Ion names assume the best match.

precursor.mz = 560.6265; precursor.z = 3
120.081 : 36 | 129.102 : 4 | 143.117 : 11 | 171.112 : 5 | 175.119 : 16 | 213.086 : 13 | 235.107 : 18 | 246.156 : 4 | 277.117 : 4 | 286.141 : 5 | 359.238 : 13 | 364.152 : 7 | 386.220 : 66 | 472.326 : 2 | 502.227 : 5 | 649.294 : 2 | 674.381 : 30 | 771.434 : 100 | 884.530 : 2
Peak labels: imm F = 120.08, a2+ = 143.12, b2+ = 171.11, y1+ = 175.12, internal PD = 213.09, internal FS = 235.11, y2+ = 246.16, internal FE = 277.12, b3+ = 286.14, y3+ = 359.24, internal SFE = 364.15, y7++ = 386.22, y4+ = 472.33, b5-H2O+ = 502.23, b6-H2O+ = 649.29, y6+ = 674.38, y7+ = 771.43, y8+ = 884.53
Suggested sequence: VADFSFELPDSLIAR (0.99)
Modifications: none
Chemical formula: C77H118N18O24
Monoisotopic mass: 1678.8566 Da
Error: +0.6 ppm
Matched intensity: 99%
Source protein: S-adenosylmethionine:tRNA ribosyltransferase-isomerase (queA, Q88PL8)
Taxon: Pseudomonas putida
Observed mass: 1678.858 Da

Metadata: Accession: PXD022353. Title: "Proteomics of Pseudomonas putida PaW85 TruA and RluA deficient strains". Sample: Pseudomonas putida KT2440. The sample: strain: PaW85 (KT2440 isogenic); material: whole cells; genotype: wild type; medium: M9 glucose + casamino acids; time: mid-log phase. The protease used was trypsin. Source instrument: LTQ Orbitrap XL.